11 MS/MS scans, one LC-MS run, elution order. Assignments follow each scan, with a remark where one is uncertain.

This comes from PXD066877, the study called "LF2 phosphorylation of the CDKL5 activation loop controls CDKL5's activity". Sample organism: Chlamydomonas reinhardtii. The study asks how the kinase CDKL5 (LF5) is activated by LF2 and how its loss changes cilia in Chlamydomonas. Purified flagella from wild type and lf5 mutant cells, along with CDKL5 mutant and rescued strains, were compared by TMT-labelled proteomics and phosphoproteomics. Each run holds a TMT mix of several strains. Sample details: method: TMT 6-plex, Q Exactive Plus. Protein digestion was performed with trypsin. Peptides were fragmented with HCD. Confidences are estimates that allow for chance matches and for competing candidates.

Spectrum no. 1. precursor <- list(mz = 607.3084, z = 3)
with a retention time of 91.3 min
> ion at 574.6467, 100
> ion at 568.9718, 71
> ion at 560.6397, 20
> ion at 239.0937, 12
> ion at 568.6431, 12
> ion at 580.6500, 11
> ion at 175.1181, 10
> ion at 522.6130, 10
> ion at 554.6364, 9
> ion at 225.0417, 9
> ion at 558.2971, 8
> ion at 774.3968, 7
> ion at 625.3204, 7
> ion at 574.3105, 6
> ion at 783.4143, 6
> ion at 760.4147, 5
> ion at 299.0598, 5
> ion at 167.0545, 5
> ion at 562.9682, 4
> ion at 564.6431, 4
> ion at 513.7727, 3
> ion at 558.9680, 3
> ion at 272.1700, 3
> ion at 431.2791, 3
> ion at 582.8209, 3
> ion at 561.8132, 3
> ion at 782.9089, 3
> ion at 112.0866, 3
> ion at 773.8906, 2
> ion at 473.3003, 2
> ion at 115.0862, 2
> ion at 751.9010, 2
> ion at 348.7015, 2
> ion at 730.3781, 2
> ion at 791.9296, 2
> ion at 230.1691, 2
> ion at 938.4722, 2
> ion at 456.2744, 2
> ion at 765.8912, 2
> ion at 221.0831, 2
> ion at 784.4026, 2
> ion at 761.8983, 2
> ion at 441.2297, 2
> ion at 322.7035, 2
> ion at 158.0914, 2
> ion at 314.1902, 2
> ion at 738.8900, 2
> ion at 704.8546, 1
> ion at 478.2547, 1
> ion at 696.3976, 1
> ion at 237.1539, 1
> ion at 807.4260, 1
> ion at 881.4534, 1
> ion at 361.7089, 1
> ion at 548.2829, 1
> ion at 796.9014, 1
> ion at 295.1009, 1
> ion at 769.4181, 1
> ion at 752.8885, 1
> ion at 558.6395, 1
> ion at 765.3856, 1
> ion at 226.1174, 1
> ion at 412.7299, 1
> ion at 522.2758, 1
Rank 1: (+229.16)-SRPGS(+79.97)AGPSRPQSAR (0.99)
PTMs: a TMT 6/10/11-plex tag on the N-terminus and phosphorylation on S5
Cleavages seen: 6 of 14
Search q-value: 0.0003
Measured neutral mass: 1818.903 Da
Explained peaks:
- imm(R-NH3), 112.0866
- y1-NH3, 158.0914
- y1, 175.1181
- internal PQ, 226.1174
- whole tag, 230.1691
- b2 2+, 237.1539
- b4 2+, 314.1902
- b5-H3PO4 2+, 348.7015
- b7-H3PO4 2+, 412.7299
- y8-NH3 2+, 441.2297
- b2-NH3, 456.2744
- b2, 473.3003
- y9 2+, 478.2547
- y10 2+, 513.7727
- y11-H3PO4 2+, 548.2829
- y5, 558.2971
- p-H3PO4 3+, 574.6467
- b10-H3PO4 2+, 582.8209
- y13-H3PO4 2+, 625.3204
- b5-H3PO4, 696.3976
- b13-H3PO4 2+, 738.8900
- y7-H2O, 783.4143
- y7-NH3, 784.4026
- y8-NH3, 881.4534
- y9-NH3, 938.4722

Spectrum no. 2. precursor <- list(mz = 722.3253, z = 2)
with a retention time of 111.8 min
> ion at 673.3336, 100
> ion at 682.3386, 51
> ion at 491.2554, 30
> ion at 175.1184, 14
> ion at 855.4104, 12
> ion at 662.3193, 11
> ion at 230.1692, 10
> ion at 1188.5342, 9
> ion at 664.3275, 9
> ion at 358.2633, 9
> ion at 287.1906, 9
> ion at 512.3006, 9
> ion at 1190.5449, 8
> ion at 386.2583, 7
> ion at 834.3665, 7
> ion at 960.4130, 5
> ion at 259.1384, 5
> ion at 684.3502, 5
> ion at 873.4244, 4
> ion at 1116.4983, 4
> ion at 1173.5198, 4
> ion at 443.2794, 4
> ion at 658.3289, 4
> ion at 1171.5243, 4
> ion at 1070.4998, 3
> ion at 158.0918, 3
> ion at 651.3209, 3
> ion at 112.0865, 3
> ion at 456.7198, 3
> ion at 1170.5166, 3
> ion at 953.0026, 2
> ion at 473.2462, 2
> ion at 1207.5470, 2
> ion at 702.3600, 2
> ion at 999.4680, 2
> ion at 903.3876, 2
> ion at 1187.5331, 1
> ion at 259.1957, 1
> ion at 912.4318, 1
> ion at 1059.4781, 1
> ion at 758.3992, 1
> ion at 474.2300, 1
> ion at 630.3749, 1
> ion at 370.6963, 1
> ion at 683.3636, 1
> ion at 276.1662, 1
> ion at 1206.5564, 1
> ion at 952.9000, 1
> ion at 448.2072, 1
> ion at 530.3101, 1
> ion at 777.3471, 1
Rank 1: (+229.16)-GVGS(+79.97)GNGDGSATR (0.99)
PTMs: a TMT 6/10/11-plex tag on the N-terminus and phosphorylation on S4
Cleavages seen: 8 of 12
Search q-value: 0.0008
Measured neutral mass: 1442.636 Da
Explained peaks:
- imm(R-NH3), 112.0865
- y1-NH3, 158.0918
- y1, 175.1184
- whole tag, 230.1692
- y2-NH3, 259.1384
- a1, 259.1957
- y2, 276.1662
- b1, 287.1906
- a2, 358.2633
- b2, 386.2583
- b3, 443.2794
- y5-H2O, 473.2462
- y5-NH3, 474.2300
- y5, 491.2554
- b4-H3PO4, 512.3006
- p-H3PO4 2+, 673.3336
- b6-H3PO4, 683.3636
- y8, 777.3471
- y9, 834.3665
- b8-H3PO4, 855.4104
- y10-H3PO4, 903.3876
- b9-H3PO4, 912.4318
- y11-H3PO4, 960.4130
- b10-H3PO4, 999.4680
- y12-H3PO4, 1059.4781
- b11-H3PO4, 1070.4998

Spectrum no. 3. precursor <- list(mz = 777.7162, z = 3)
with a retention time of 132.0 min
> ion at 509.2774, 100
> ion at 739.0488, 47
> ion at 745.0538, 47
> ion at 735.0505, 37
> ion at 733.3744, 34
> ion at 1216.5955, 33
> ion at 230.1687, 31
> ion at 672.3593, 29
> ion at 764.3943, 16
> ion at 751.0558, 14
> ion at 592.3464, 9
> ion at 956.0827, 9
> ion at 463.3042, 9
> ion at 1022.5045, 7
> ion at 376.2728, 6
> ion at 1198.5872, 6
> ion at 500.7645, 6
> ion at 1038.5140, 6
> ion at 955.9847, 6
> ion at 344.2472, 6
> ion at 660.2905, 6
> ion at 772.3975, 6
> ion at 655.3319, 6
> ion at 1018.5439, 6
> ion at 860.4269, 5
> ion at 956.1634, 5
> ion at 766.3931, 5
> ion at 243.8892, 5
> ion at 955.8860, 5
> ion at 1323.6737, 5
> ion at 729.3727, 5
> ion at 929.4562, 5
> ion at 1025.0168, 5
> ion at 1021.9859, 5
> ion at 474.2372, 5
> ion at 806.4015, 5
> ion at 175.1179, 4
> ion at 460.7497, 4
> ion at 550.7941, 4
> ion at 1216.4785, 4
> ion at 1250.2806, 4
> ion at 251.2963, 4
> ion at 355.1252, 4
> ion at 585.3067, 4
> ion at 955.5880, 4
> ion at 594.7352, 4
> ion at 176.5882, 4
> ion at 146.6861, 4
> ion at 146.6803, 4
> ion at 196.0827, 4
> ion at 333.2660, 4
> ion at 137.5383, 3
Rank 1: (+229.16)-RGGGDSTSVST(+79.97)PRGDESK(+229.16) (0.95)
PTMs: a TMT 6/10/11-plex tag on the N-terminus, phosphorylation on T11 and a TMT 6/10/11-plex tag on K18
Cleavages seen: 8 of 17
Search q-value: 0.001
Measured neutral mass: 2330.127 Da
Explained peaks:
- whole tag, 230.1687
- y1, 376.2728
- y6 2+, 460.7497
- y2, 463.3042
- b8 2+, 474.2372
- y7-NH3 2+, 500.7645
- y7 2+, 509.2774
- y8-H3PO4 2+, 550.7941
- y3, 592.3464
- b5-NH3, 655.3319
- b5, 672.3593
- p-H3PO4 3+, 745.0538
- y5, 764.3943
- b8-H2O, 929.4562
- b11-H3PO4, 1216.5955

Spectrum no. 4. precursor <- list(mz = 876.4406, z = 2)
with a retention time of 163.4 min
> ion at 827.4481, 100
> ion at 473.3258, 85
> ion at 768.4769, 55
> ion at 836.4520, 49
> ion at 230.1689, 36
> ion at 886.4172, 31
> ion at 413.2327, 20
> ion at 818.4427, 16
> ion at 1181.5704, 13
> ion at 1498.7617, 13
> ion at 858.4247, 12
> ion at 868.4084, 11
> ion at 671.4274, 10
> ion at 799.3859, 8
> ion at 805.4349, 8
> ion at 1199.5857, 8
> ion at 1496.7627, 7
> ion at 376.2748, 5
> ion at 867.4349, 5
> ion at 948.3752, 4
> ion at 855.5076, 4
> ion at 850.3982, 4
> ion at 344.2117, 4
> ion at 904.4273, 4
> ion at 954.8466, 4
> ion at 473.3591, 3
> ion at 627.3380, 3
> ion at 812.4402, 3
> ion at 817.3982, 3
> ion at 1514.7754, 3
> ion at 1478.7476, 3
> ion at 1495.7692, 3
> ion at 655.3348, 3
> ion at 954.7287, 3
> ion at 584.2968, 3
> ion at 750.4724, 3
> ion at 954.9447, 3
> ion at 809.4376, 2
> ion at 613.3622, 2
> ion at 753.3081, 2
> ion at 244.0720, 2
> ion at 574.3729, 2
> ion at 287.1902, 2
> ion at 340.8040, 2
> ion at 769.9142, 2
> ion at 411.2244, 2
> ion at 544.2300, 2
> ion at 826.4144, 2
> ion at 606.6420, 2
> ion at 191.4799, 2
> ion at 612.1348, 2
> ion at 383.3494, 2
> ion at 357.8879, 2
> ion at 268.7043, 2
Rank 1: (+229.16)-GGS(+79.97)GGGAGSSPPTPK(+229.16) (0.99)
PTMs: a TMT 6/10/11-plex tag on the N-terminus, phosphorylation on S3 and a TMT 6/10/11-plex tag on K15
Cleavages seen: 9 of 14
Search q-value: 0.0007
Measured neutral mass: 1750.867 Da
Explained peaks:
- whole tag, 230.1689
- b1, 287.1902
- b2, 344.2117
- y1, 376.2748
- b3-H3PO4, 413.2327
- y2, 473.3258
- y3, 574.3729
- b6-H3PO4, 584.2968
- b7-H3PO4, 655.3348
- y4, 671.4274
- y5-H2O, 750.4724
- b7, 753.3081
- y5, 768.4769
- b9-H3PO4, 799.3859
- p-H3PO4 2+, 827.4481
- y6, 855.5076
- p-H2O 2+, 867.4349
- b10-H3PO4, 886.4172
- b13-H3PO4, 1181.5704

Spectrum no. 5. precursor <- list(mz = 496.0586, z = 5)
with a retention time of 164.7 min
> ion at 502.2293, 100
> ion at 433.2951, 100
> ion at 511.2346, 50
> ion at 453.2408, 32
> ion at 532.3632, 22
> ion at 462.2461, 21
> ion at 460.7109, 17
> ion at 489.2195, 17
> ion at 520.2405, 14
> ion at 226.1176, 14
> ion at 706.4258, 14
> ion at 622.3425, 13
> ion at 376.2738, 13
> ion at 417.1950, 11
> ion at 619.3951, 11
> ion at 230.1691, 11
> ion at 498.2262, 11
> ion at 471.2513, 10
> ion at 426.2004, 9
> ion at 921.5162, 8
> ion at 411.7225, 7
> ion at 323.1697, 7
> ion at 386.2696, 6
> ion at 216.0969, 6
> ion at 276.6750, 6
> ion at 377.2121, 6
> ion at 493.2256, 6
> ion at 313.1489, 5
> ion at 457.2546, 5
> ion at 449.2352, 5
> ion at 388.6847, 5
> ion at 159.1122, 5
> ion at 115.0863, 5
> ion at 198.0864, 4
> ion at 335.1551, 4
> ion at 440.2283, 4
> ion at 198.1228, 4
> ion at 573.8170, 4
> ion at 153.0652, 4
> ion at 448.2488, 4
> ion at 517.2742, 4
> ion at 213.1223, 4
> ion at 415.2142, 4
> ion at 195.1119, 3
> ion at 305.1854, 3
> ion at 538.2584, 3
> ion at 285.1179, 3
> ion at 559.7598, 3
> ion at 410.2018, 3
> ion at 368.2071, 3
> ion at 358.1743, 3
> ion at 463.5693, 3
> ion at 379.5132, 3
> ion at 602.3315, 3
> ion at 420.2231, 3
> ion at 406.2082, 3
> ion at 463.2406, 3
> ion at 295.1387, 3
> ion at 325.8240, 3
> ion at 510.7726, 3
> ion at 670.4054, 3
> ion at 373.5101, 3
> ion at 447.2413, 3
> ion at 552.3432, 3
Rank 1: (+229.16)-RPS(+79.97)GSGSTPPPPQSQSSVGK(+229.16) (0.95)
PTMs: a TMT 6/10/11-plex tag on the N-terminus, phosphorylation on S3 and a TMT 6/10/11-plex tag on K20
Cleavages seen: 11 of 19
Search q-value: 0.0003
Measured neutral mass: 2475.257 Da
Explained peaks:
- internal PP, 195.1119
- internal QS-H2O, 198.0864
- internal PQ-CO, 198.1228
- internal QS, 216.0969
- internal PQ, 226.1176
- whole tag, 230.1691
- b3-H3PO4 2+, 276.6750
- internal PQS-H2O, 295.1387
- b4-H3PO4 2+, 305.1854
- internal PQS, 313.1489
- internal PPQ, 323.1697
- y1, 376.2738
- b6-H3PO4 2+, 377.2121
- b1, 386.2696
- b5-H2O 2+, 388.6847
- internal PPQS, 410.2018
- b6-H2O 2+, 417.1950
- internal PPPQ, 420.2231
- b6 2+, 426.2004
- y2, 433.2951
- b7-H2O 2+, 460.7109
- b8-H3PO4 2+, 471.2513
- b8-H2O 2+, 511.2346
- internal PPPPQ, 517.2742
- b8 2+, 520.2405
- y3, 532.3632
- internal PPQSQ, 538.2584
- b3-H3PO4, 552.3432
- b9-H2O 2+, 559.7598
- y9 2+, 573.8170
- y4, 619.3951
- y10 2+, 622.3425
- y5, 706.4258
- y7, 921.5162

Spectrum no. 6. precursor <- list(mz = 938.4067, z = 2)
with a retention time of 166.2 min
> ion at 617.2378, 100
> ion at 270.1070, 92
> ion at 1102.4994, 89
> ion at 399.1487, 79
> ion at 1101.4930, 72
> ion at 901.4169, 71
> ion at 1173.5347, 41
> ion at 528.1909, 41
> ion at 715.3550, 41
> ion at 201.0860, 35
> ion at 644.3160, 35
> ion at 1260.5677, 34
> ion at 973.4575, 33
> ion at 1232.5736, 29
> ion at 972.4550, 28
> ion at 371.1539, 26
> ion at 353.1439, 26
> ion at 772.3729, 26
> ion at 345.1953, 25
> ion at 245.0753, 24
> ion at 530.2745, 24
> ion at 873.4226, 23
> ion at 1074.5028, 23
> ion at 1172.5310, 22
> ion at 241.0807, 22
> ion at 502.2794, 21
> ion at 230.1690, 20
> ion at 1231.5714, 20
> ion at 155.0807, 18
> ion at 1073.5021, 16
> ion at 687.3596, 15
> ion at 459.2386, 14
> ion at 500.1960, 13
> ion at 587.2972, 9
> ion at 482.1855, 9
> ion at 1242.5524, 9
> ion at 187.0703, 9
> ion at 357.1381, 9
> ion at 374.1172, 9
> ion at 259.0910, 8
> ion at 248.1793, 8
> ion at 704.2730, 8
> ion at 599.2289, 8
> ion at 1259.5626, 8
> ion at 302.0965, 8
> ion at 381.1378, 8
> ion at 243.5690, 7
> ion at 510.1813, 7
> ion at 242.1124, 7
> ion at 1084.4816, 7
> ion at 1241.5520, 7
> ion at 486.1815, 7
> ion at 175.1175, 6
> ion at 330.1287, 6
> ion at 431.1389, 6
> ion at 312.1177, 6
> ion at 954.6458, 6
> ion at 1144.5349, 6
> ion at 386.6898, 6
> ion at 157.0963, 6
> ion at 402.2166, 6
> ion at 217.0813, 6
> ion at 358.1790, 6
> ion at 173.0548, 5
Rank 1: (+229.16)-DGGAGGAGEAEASPGDEEA (0.99)
PTMs: a TMT 6/10/11-plex tag on the N-terminus
Cleavages seen: 13 of 18
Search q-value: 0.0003
Measured neutral mass: 1874.799 Da
Explained peaks:
- y2-H2O, 201.0860
- whole tag, 230.1690
- internal SPG, 242.1124
- internal PGD, 270.1070
- internal GDE, 302.0965
- y3-H2O, 330.1287
- b1, 345.1953
- internal SPGD, 357.1381
- internal DEE, 374.1172
- internal PGDE, 399.1487
- b2, 402.2166
- internal GDEE, 431.1389
- b3, 459.2386
- a4, 502.2794
- internal PGDEE, 528.1909
- b4, 530.2745
- b5, 587.2972
- y6-H2O, 599.2289
- y6, 617.2378
- b6, 644.3160
- a7, 687.3596
- y7, 704.2730
- b7, 715.3550
- b8, 772.3729
- a9, 873.4226
- b9, 901.4169
- b10, 972.4550
- b10 M+1, 973.4575
- a11, 1073.5021
- b11, 1101.4930
- b11 M+1, 1102.4994
- a12, 1144.5349
- b12, 1172.5310
- a13, 1231.5714
- a13 M+1, 1232.5736
- b13-H2O, 1241.5520
- b13-H2O M+1, 1242.5524
- b13, 1259.5626

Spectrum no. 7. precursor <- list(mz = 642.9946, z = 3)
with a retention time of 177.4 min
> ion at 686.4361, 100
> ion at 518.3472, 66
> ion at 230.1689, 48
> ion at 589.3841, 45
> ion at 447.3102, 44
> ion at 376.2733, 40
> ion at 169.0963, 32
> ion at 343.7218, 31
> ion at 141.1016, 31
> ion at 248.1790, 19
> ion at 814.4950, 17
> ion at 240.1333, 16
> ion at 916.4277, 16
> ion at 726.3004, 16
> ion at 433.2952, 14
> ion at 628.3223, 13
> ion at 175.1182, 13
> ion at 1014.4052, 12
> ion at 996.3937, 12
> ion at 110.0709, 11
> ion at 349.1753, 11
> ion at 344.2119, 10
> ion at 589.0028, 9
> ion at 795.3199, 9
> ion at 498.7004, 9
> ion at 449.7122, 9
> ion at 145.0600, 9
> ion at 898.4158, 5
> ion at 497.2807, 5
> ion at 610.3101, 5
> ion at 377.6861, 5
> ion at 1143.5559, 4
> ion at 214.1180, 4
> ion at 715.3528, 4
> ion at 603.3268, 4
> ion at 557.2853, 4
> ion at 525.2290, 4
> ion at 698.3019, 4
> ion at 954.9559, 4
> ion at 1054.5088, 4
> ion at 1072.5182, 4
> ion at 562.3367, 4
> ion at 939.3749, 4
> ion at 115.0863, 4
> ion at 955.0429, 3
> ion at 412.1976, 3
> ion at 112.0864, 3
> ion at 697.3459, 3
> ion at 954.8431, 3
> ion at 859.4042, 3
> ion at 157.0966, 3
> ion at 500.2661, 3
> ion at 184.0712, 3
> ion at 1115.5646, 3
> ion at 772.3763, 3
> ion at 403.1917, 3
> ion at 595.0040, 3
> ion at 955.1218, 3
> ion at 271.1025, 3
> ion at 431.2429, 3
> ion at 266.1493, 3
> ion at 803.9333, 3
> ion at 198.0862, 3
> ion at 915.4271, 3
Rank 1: (+229.16)-NSS(+79.97)GASGSGVGAPAAAK(+229.16) (0.95)
PTMs: a TMT 6/10/11-plex tag on the N-terminus, phosphorylation on S3 and a TMT 6/10/11-plex tag on K17
Cleavages seen: 10 of 16
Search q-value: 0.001
Measured neutral mass: 1925.962 Da
Explained peaks:
- internal AP-CO, 141.1016
- internal SG, 145.0600
- internal GV, 157.0966
- internal AP, 169.0963
- internal GVG, 214.1180
- whole tag, 230.1689
- internal APA, 240.1333
- y5 2+, 343.7218
- b1, 344.2119
- y1, 376.2733
- b2, 431.2429
- y2, 447.3102
- b3-H3PO4, 500.2661
- y3, 518.3472
- b4-H3PO4, 557.2853
- y4, 589.3841
- b5-H3PO4, 628.3223
- y5, 686.4361
- a5, 698.3019
- b6-H3PO4, 715.3528
- b5, 726.3004
- b7-H3PO4, 772.3763
- b6-H2O, 795.3199
- y7, 814.4950
- b8-H3PO4, 859.4042
- b9-H3PO4, 916.4277
- b8-H2O, 939.3749
- b9-H2O, 996.3937
- b9, 1014.4052
- b11-H3PO4, 1072.5182
- b12-H3PO4, 1143.5559

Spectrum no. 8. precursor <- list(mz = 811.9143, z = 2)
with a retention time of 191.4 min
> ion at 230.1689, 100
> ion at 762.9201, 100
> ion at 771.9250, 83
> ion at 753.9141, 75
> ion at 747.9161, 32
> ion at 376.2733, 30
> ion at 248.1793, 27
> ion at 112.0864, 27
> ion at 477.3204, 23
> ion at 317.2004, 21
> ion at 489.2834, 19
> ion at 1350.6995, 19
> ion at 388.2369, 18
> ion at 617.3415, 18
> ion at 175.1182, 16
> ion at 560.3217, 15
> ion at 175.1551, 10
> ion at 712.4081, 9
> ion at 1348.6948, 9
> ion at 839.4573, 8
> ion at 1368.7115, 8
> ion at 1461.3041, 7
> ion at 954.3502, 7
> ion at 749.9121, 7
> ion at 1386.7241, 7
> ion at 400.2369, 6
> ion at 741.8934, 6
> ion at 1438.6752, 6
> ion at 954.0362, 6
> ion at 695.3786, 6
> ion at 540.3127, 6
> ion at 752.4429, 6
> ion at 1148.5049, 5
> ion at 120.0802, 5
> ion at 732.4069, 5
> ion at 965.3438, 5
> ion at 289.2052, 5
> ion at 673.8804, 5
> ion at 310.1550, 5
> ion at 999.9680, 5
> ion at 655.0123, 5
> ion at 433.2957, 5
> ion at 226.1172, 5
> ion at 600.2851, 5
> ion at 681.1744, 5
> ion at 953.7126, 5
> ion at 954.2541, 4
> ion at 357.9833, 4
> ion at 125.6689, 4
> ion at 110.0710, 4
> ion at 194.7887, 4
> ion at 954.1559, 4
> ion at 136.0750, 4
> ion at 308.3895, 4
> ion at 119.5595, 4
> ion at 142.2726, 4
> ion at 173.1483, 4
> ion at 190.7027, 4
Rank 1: (+229.16)-SATAGSS(+79.97)FQTK(+229.16) (0.60) or (+229.16)-SATAGS(+79.97)SFQTK(+229.16) (0.40)
Same sequence; the site is what is uncertain.
Measured neutral mass: 1621.814 Da
Explained peaks for the first candidate:
- imm(F), 120.0802
- whole tag, 230.1689
- a1, 289.2052
- b1, 317.2004
- y1, 376.2733
- b2, 388.2369
- y2, 477.3204
- b3, 489.2834
- b4, 560.3217
- b5, 617.3415
- y4, 752.4429
- p-H3PO4 2+, 762.9201

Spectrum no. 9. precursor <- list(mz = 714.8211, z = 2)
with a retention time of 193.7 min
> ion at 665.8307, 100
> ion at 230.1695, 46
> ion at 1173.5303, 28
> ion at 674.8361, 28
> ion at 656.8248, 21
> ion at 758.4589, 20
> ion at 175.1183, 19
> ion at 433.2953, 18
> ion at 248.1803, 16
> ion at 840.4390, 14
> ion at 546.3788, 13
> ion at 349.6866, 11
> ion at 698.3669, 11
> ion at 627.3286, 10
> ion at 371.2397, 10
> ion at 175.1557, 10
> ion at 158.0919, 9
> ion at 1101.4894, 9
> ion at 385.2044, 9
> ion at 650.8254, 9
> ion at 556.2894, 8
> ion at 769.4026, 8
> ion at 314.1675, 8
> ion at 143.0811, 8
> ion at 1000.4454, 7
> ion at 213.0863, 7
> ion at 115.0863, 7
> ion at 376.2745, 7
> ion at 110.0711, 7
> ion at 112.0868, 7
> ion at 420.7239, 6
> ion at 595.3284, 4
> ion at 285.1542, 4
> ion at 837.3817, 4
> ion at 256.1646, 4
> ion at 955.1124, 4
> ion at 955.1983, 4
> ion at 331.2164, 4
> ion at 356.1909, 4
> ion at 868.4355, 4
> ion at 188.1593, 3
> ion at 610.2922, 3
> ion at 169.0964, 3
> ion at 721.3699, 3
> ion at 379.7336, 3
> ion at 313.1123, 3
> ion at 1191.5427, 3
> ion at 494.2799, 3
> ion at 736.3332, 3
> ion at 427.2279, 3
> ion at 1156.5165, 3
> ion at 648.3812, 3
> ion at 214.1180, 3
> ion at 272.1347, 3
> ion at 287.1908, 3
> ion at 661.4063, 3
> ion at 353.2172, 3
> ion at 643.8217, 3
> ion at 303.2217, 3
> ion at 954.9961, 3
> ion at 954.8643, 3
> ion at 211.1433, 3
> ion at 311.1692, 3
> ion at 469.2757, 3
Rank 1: (+229.16)-TYTGS(+79.97)FSSGGR (0.95)
PTMs: a TMT 6/10/11-plex tag on the N-terminus and phosphorylation on S5
Cleavages seen: 5 of 10
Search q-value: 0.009
Measured neutral mass: 1427.628 Da
Explained peaks:
- imm(R-NH3), 112.0868
- y1-NH3, 158.0919
- y1, 175.1183
- whole tag, 230.1695
- y3-NH3, 272.1347
- a1, 303.2217
- b1, 331.2164
- b2, 494.2799
- b3, 595.3284
- y6, 610.2922
- p-H3PO4 2+, 665.8307
- b5-H3PO4, 721.3699
- y8-H3PO4, 736.3332
- y9-H3PO4, 837.3817
- b6-H3PO4, 868.4355
- y10-H3PO4, 1000.4454

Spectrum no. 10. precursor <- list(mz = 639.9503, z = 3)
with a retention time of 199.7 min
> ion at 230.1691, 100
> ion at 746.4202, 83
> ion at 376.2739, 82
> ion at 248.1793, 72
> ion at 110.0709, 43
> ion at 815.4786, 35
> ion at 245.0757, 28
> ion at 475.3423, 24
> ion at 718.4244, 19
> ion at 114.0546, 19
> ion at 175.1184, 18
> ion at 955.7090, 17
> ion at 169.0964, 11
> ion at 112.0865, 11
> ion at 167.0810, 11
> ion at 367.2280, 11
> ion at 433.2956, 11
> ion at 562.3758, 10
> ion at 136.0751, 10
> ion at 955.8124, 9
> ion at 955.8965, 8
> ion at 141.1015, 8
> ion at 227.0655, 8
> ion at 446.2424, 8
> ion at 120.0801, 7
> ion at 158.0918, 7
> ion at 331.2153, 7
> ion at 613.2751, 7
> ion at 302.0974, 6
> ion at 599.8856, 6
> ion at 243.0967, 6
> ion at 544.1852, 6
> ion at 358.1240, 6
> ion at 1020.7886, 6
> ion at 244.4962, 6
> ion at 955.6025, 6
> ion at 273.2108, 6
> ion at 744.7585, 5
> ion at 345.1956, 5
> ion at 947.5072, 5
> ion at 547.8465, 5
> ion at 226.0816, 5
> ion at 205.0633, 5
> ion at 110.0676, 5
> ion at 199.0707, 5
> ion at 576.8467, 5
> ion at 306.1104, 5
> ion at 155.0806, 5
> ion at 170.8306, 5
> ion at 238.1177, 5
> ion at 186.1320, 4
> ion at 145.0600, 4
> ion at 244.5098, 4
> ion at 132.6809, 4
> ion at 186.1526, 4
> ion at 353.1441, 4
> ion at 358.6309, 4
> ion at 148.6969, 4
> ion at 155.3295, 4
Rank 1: (+42.01)-AEDEGM(+15.99)TAAAPS(+79.97)SSVK(+229.16) (0.55) or (+42.01)-AEDEGM(+15.99)TAAAPSS(+79.97)SVK(+229.16) (0.40)
Same sequence; the site is what is uncertain.
Measured neutral mass: 1916.829 Da
Explained peaks for the first candidate:
- b1, 114.0546
- whole tag, 230.1691
- b2, 243.0967
- internal DEG, 302.0974
- internal GM(+15.99)T, 306.1104
- b3, 358.1240
- y1, 376.2739
- y2, 475.3423
- b5, 544.1852
- y3, 562.3758
- y5-H3PO4, 718.4244
- y6-H3PO4, 815.4786

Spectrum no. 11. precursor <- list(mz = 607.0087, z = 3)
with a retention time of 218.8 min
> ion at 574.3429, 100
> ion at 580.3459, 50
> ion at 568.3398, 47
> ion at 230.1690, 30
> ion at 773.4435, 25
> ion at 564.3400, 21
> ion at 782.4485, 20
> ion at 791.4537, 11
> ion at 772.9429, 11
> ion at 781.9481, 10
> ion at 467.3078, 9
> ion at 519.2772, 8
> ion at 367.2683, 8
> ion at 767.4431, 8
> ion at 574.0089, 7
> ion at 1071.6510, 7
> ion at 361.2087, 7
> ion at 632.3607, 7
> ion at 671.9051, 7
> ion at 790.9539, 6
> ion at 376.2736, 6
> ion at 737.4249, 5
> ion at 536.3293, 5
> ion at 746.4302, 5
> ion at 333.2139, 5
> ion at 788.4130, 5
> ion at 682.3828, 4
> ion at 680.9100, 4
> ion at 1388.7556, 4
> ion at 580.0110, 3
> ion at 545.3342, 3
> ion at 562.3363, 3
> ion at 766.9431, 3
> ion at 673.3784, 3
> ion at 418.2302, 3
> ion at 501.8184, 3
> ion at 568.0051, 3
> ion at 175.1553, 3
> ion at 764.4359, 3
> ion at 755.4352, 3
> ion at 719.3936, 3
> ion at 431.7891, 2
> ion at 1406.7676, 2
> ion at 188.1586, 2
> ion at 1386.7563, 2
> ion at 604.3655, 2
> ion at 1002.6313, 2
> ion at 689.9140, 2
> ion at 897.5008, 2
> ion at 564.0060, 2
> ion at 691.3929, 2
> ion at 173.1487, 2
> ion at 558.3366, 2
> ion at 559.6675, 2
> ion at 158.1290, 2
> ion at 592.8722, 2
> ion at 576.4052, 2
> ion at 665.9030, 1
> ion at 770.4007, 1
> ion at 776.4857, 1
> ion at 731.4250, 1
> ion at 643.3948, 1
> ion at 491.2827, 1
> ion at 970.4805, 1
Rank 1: (+229.16)-MGTLSS(+79.97)AEK(+229.16)K(+229.16) (0.90)
PTMs: a TMT 6/10/11-plex tag on the N-terminus, phosphorylation on S6, a TMT 6/10/11-plex tag on K9 and a TMT 6/10/11-plex tag on K10
Cleavages seen: 9 of 9
Measured neutral mass: 1818.004 Da
Explained peaks:
- whole tag, 230.1690
- a1, 333.2139
- b1, 361.2087
- y2 2+, 367.2683
- y1, 376.2736
- b2, 418.2302
- y3 2+, 431.7891
- y4 2+, 467.3078
- a3, 491.2827
- y5-H3PO4 2+, 501.8184
- b3, 519.2772
- y6-H3PO4 2+, 545.3342
- p-H3PO4 3+, 574.3429
- a4, 604.3655
- b4, 632.3607
- b9-H3PO4 2+, 673.3784
- y9-H3PO4 2+, 680.9100
- a5, 691.3929
- b5, 719.3936
- b6-H3PO4, 788.4130
- y5-H3PO4, 1002.6313